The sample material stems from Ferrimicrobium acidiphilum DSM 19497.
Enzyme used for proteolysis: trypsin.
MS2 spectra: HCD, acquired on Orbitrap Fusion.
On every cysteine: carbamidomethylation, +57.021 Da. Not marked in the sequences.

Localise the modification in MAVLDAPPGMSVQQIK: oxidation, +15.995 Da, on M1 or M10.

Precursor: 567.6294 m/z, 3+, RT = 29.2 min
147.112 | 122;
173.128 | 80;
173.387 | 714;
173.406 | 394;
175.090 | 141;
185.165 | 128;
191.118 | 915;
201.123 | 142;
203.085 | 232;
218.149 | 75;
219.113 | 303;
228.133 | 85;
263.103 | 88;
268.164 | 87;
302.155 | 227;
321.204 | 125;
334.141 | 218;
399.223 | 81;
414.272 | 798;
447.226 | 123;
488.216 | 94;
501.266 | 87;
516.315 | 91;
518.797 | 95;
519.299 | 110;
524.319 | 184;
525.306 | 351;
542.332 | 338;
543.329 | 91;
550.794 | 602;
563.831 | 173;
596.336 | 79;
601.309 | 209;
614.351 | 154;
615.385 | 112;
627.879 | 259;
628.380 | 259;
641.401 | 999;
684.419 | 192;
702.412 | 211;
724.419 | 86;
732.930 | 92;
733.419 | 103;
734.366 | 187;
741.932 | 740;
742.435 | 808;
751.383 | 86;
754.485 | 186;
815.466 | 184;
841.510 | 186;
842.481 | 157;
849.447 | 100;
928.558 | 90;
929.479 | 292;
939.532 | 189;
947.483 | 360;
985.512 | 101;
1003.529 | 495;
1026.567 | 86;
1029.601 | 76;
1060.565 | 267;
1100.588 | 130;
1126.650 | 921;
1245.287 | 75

There is a fit between b2 at 203.085, y10(2+) at 550.794 and y9 at 1003.529 and M10, and none between b2 at 203.085, y10(2+) at 550.794 and y9 at 1003.529 and M1. The site is M10, that is, MAVLDAPPGM[+15.9949]SVQQIK.

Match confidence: 0.99
Explained peaks:
y1	147.112
a2	175.090
b2	203.085
b3	302.155
y4	516.315
y10-64(2+)	518.797
y10-64(2+)+i	519.299
y10(2+)	550.794
b6	601.309
y5	615.385
y6	702.412
y8-64	842.481
y7	849.447
y9-64	939.532
y9-18	985.512
y9	1003.529
y10	1100.588
Probably co-isolated: AFDIKPTSSLVQPVAK/3 at m/z 567.66, with y2 218.149, b2 219.113, b3 334.141, y4 414.272, b4 447.226, y5 542.332, y6 641.401, y7 754.485, b9 947.483, y10 1029.601, b10 1060.565, y11 1126.650